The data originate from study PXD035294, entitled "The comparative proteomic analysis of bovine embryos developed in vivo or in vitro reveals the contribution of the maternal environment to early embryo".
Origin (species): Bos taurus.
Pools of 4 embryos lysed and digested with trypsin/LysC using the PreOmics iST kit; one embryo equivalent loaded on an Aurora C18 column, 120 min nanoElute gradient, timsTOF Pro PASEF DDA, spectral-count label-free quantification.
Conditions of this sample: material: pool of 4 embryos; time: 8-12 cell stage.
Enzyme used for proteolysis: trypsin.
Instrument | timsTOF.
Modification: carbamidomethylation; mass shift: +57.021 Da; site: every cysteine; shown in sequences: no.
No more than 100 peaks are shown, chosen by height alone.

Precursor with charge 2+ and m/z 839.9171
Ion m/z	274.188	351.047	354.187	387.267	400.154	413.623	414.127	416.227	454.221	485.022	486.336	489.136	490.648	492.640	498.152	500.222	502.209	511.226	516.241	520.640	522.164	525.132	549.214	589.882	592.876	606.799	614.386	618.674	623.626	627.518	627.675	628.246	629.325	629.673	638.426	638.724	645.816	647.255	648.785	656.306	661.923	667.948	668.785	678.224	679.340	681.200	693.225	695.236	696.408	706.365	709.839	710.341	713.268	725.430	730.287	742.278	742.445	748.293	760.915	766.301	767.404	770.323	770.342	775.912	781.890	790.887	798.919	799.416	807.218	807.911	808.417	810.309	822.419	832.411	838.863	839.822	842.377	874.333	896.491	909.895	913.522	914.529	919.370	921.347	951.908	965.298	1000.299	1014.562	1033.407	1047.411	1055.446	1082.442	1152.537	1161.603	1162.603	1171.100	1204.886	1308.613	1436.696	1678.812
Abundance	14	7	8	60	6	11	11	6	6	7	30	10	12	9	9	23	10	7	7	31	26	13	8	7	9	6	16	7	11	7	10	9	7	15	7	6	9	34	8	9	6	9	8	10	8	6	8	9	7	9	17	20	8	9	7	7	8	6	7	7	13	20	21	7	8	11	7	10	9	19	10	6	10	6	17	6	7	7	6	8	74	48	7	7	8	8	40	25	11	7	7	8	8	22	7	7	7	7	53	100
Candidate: EIQM(+15.99)M(+15.99)TGNQQVLVR (firm)
Mods: oxidation on M4 and oxidation on M5
Monoisotopic mass: 1677.8178 Da
Intensity explained: 47%
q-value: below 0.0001
From protein: NADP-retinol dehydrogenase (RDH11, A0AAA9T8I6)
Residues: 201-214
Species: Bos taurus
Measured neutral mass: 1677.820 Da
Assigned peaks: 274.188: y2; 387.267: y3; 486.336: y4; 500.222: b4-18; 614.386: y5; 645.816: y11-18^2+; 647.255: b5-18; 709.839: y12-18^2+; 710.341: y12-17^2+; 725.430: y6-17; 742.445: y6; 748.293: b6-18; 766.301: b6; 807.911: prec-64^2+; 808.417: prec-64^2+ isotope; 896.491: y8-17; 913.522: y8; 914.529: y8 isotope; 919.370: b8-18; 1014.562: y9; 1047.411: b9-18; 1161.603: y10; 1162.603: y10 isotope; 1308.613: y11; 1436.696: y12; 1678.812: prec